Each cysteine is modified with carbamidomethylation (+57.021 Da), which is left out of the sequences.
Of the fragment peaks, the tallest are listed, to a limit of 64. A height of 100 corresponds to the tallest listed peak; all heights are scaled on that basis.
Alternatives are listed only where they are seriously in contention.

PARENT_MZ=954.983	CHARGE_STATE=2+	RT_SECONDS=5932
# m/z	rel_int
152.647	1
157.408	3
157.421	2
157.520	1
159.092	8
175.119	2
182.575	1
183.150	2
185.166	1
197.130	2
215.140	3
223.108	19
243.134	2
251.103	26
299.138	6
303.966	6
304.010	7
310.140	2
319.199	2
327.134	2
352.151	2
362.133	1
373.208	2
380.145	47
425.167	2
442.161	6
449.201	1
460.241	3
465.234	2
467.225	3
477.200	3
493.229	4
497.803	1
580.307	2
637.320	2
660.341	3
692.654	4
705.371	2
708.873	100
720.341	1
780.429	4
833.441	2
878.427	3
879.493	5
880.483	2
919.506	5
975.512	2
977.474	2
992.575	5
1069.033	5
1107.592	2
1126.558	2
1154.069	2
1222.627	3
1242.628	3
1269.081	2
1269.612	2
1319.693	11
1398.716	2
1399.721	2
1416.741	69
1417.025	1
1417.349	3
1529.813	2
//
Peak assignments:
175.119,y1
215.140,int EI-CO
223.108,a2
243.134,int EI
251.103,b2
310.140,int PPD
352.151,a3
362.133,b3-H2O
380.145,b3
425.167,int PPDD
465.234,a4
467.225,y3
493.229,b4
580.307,y4
637.320,int PPDDIV
660.341,y11^2
708.873,y12^2
780.429,y6
879.493,y7
992.575,y8
1107.592,y9
1222.627,y10
1319.693,y11
1398.716,y12-H2O
1399.721,y12-NH3
1416.741,y12
1529.813,y13
Potential peptides:
1. SYEIPPDDIVSLIYER	near certain, 99%
Mods: none
Elemental formula: C87H133N19O29
Monoisotopic mass: 1907.9517 Da
Share of listed intensity explained: 76%
Cleavages seen: 12 of 15
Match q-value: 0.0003
Precursor neutral mass: 1907.951 Da

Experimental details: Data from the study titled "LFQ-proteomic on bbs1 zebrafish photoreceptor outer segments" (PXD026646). Sample organism: Danio rerio. Sample details: material: photoreceptor outer segments (retina); genotype: wild type sibling; time: adult, 5 months; extract: sucrose gradient enriched outer segments. Protein digestion was performed with trypsin. The instrument was Q Exactive HF, and the fragmentation method was HCD.